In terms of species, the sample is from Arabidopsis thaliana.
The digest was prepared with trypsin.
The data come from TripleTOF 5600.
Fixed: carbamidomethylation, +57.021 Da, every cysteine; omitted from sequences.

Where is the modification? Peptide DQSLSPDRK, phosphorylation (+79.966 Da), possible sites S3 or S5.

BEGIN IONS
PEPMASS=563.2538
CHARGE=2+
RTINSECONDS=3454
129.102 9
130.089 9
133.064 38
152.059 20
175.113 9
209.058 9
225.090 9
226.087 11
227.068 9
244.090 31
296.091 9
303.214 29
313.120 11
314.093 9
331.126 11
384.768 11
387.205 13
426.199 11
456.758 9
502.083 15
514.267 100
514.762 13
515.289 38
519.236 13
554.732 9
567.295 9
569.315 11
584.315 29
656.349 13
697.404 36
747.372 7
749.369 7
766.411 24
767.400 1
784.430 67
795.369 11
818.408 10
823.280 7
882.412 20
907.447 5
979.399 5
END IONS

Evidence: b3+ at 331.126 and y6+ at 795.369. Fits S5. Does not fit S3. The site is S5, that is, DQSLS[Phospho]PDRK.

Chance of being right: 90%
Peak annotations: 129.102 (y1-H2O+), 130.089 (y1-NH3+), 226.087 (b2-H2O+), 227.068 (b2-NH3+), 244.090 (b2+), 303.214 (y2+), 313.120 (b3-H2O+), 314.093 (b3-NH3+), 331.126 (b3+), 426.199 (b4-H2O+), 456.758 (y8-H3PO4++), 514.267 (parent-H3PO4++), 515.289 (y4+), 554.732 (parent-NH3++), 584.315 (y5-H3PO4+), 697.404 (y6-H3PO4+), 784.430 (y7-H3PO4+), 795.369 (y6+), 823.280 (b7+), 882.412 (y7+), 979.399 (b8+)